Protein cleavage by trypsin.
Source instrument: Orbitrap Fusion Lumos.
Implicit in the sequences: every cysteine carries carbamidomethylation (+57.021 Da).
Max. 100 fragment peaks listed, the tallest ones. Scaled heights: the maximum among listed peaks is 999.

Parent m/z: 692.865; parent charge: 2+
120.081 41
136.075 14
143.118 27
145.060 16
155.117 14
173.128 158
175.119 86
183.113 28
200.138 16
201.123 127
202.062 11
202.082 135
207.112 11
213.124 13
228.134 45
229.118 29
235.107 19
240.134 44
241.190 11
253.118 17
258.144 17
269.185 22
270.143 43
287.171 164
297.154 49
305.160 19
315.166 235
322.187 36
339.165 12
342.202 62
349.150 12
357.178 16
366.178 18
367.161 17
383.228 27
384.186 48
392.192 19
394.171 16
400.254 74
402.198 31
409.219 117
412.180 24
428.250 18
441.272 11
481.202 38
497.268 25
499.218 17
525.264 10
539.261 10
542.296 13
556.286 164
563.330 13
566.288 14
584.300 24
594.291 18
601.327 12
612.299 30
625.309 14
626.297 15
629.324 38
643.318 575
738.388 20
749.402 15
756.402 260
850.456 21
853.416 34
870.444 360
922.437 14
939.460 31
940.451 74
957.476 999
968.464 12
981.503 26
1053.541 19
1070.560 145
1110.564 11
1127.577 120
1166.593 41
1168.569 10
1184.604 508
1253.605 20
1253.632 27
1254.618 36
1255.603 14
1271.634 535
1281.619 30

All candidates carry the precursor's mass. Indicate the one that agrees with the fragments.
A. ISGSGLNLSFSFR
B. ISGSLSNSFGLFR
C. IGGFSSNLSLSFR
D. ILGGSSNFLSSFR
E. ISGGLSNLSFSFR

Candidate E, ISGGLSNLSFSFR.

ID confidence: secure, 99%
Peaks accounted for: 957.476 is y(8); 643.318 is y(5); 1271.634 is y(12); 1184.604 is y(11); 870.444 is y(7); 756.402 is y(6); 315.166 is b(4); 556.286 is y(4); 287.171 is a(4); 173.128 is a(2); 1070.560 is y(9); 202.082 is SN internal; 201.123 is b(2); 1127.577 is y(10); 409.219 is y(3); 175.119 is y(1); 400.254 is a(5); 940.451 is y(8)-NH3; 297.154 is b(4)-H2O; 228.134 is NL internal; 240.134 is b(3)-H2O; 1166.593 is y(11)-H2O; 120.081 is F immonium; 629.324 is b(7); 322.187 is y(2); 1254.618 is y(12)-NH3; 853.416 is y(7)-NH3; 939.460 is y(8)-H2O; 402.198 is SNLS internal; 612.299 is b(7)-NH3; 183.113 is b(2)-H2O; 1253.632 is y(12)-H2O; 497.268 is b(6)-H2O; 738.388 is y(6)-H2O; 1053.541 is y(9)-NH3; 392.192 is y(3)-NH3; 305.160 is y(2)-NH3; 235.107 is SF internal; 428.250 is b(5); 258.144 is b(3); 145.060 is SG internal; 200.138 is NL-CO internal; 626.297 is y(5)-NH3; 625.309 is y(5)-H2O; 601.327 is a(7); 207.112 is SF-CO internal; 1110.564 is y(10)-NH3; 539.261 is y(4)-NH3